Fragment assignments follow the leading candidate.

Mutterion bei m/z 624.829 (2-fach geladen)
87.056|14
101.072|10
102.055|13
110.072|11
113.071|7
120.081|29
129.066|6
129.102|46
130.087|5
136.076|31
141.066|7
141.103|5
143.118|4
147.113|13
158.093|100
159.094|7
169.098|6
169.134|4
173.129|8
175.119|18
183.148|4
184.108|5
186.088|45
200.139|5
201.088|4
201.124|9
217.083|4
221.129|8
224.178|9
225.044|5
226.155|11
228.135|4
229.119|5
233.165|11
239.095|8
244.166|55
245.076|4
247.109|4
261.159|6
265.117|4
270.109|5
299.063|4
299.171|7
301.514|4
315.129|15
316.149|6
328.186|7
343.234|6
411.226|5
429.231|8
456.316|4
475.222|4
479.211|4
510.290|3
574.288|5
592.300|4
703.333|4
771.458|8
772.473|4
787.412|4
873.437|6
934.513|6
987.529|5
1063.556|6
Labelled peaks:
  147.113 y1+
  244.166 y2+
  343.234 y3+
  456.316 y4+
  771.458 y7+
  934.513 y8+
  1063.556 y9+
  186.088 b2+
  315.129 b3+
  129.102 y1-H2O+
  130.087 y1-NH3+
  226.155 y2-H2O+
  87.056 a1+
  158.093 a2+
  173.129 int(TV-CO)
  201.088 int(AE)
  201.124 int(TV)
  229.119 int(DL)
  247.109 int(YT-H2O)
  265.117 int(YT)
  316.149 int(TVD)
  328.186 int(VDL)
  429.231 int(TVDL)
  479.211 int(YTVD)
  102.055 imm E
  136.076 imm Y
  159.094 a2+ isotope
Suggested sequence: [Carbamidomethyl]-GAEYTVDLVPK (confidence 70%); alternatively another sequence or form (confidence 30%)
Observed mass: 1247.643 Da

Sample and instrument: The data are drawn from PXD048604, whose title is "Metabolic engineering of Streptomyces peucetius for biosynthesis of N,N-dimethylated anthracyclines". The sample is from Streptomyces peucetius subsp. caesius. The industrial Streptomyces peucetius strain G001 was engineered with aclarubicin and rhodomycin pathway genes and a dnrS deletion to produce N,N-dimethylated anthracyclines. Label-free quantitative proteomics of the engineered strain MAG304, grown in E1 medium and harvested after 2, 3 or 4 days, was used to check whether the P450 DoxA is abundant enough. Digested with trypsin. How were the spectra acquired? On Q Exactive HF, using HCD.